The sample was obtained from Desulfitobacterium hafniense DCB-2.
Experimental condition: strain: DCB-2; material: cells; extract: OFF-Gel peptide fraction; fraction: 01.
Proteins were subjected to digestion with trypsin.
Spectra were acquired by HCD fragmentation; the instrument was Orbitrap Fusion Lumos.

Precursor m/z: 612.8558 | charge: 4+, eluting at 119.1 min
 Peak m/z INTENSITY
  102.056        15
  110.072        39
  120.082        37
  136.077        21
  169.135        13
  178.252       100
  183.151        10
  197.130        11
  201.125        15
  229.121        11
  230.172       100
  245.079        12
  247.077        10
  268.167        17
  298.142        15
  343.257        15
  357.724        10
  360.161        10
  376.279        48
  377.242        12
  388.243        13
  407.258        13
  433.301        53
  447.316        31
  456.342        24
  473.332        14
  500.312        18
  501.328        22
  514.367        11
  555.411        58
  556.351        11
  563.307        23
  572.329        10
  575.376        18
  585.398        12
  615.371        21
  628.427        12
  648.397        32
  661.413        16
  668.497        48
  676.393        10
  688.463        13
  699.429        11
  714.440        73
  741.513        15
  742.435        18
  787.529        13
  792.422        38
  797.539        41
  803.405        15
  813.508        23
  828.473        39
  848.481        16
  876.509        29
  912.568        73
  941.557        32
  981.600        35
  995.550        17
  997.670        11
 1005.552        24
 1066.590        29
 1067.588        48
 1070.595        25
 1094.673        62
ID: (tmt)-GTIFLDEIGEM(ox)PLVLQAK(tmt), probability 99%
Chemical formula: C106[13C]8H188N22[15N]2O32S
Matched intensity: 25%
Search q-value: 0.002
Taxon: Desulfitobacterium hafniense
Order taken from the database: G1-T2, L5-D6, I8-M11, P12-L13
Peak assignments: {"intact tag": 230.172, "y1": 376.279, "imm. F": 120.082, "b4": 648.397, "y2": 447.316, "b6": 876.509, "b7": 1005.552, "b3": 501.328, "y3": 575.376, "imm. E": 102.056, "a3": 473.332, "b2": 388.243, "y4": 688.463, "y5": 787.529, "y7": 997.670}